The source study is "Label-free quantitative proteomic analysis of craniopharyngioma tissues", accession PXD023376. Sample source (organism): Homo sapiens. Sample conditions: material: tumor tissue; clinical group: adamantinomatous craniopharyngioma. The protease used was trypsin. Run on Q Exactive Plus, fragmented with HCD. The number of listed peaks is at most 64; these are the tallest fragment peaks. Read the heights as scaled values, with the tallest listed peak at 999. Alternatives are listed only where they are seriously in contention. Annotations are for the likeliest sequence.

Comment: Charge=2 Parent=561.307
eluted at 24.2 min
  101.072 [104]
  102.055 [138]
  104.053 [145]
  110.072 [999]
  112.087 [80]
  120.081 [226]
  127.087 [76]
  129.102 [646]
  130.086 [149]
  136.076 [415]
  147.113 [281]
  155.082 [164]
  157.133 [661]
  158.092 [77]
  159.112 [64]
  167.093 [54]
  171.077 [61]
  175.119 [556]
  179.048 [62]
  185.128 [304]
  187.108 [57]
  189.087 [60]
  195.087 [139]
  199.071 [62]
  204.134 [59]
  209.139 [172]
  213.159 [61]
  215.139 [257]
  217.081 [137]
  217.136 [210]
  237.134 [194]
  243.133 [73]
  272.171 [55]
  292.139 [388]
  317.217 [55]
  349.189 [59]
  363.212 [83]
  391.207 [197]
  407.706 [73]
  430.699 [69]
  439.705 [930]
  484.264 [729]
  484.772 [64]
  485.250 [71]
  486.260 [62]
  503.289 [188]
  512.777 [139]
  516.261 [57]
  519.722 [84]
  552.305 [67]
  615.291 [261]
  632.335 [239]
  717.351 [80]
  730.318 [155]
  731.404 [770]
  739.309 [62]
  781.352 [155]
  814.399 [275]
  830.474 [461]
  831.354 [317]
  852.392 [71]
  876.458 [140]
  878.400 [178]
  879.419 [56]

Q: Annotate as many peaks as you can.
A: 110.072 = imm(H), 731.404 = y6, 484.264 = y8++, 175.119 = y1, 830.474 = y7, 292.139 = b3, 632.335 = y5, 391.207 = b4, 503.289 = y4, 155.082 = b2, 512.777 = y9++, 102.055 = imm(E), 101.072 = imm(Q), 363.212 = a4, 112.087 = imm(R-NH3), 158.092 = y1-NH3, 127.087 = a2, 552.305 = precursor-H2O++, 486.260 = y4-NH3

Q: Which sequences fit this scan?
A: PGHVVEQLSR (prob. 99%)

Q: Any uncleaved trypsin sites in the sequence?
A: It has none.